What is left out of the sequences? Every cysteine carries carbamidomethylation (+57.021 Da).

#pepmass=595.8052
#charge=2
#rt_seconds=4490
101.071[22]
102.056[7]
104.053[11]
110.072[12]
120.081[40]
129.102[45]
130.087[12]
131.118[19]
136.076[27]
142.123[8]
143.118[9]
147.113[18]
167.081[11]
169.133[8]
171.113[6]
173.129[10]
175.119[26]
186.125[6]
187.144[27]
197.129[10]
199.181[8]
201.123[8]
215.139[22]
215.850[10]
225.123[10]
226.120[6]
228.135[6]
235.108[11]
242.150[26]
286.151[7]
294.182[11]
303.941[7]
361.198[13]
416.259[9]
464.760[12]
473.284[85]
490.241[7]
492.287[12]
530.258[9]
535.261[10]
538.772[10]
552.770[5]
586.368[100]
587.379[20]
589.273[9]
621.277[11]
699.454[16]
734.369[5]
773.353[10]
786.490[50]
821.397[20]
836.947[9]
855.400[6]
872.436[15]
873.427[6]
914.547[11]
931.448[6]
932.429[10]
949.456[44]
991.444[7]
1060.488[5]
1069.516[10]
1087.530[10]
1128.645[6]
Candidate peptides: {"LQQSLMEWR": "very strong, 99%"}
Molecular formula: C52H83N15O15S
Precursor mass error: +3.8 ppm
Cleavages seen: 7 of 8
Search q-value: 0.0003
Source protein: von Willebrand factor A domain-containing protein 8 (Vwa8, Q8CC88)
Protein's organism: Mus musculus
Observed mass: 1189.596 Da
Peak identities:
immonium Q	101.071
immonium E	102.056
immonium M	104.053
y1	175.119
b2-NH3	225.123
b2	242.150
y2	361.198
y3	490.241
y8-H2O^2	530.258
y4	621.277
y5	734.369
y6	821.397
y7-H2O	931.448
y7-NH3	932.429
y7	949.456
y8-NH3	1060.488

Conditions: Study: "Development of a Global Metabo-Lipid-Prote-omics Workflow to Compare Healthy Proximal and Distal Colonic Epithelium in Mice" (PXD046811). Sample species: Mus musculus. Experimental condition: genotype: wild type; health: healthy. The protein sample was treated with trypsin for digestion. For these measurements the instrument was Q Exactive HF-X and fragmentation was done by HCD.